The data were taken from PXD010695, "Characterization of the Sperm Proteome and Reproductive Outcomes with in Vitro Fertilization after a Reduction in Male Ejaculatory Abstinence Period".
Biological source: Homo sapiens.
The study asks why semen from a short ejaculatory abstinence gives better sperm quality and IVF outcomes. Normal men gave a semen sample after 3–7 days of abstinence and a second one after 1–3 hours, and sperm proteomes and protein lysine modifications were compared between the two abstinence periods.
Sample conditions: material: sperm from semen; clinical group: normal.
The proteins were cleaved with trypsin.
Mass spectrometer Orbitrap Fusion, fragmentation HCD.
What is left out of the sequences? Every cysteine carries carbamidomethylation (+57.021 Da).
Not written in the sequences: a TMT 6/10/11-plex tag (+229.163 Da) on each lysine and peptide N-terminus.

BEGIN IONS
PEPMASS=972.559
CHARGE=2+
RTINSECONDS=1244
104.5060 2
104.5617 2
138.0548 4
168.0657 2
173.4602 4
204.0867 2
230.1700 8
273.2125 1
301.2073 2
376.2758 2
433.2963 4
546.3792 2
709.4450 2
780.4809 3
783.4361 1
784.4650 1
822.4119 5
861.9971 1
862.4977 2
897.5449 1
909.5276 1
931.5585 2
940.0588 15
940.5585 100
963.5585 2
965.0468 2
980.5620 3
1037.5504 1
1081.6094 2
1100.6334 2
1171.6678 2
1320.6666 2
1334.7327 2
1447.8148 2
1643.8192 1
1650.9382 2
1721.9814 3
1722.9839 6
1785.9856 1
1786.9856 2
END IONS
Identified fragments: 376.28 y1 +K, 433.30 y2 +G, 546.38 y3 +L, 709.45 y4 +Y, 780.48 y5 +A, 909.53 y6 +E, 980.56 y7 +A, 1081.61 y8 +T, 784.47 y10^2 +KE, 1100.63 b6-CH4SO, 1171.67 b7-CH4SO, 1334.73 b8-CH4SO, 1447.81 b9-CH4SO, 940.56 precursor-CH4SO^2, 963.56 precursor-H2O^2, 230.17 whole tag
Peptide matches:
* M[Oxidation]KETAEAYLGK [fairly high]
Chemical formula: C78[13C]12H149N16[15N]3O25S
Matched intensity: 67%
Taxon: Homo sapiens
Neutral mass: 1943.103 Da
Residues the ladder does not order: K2-E3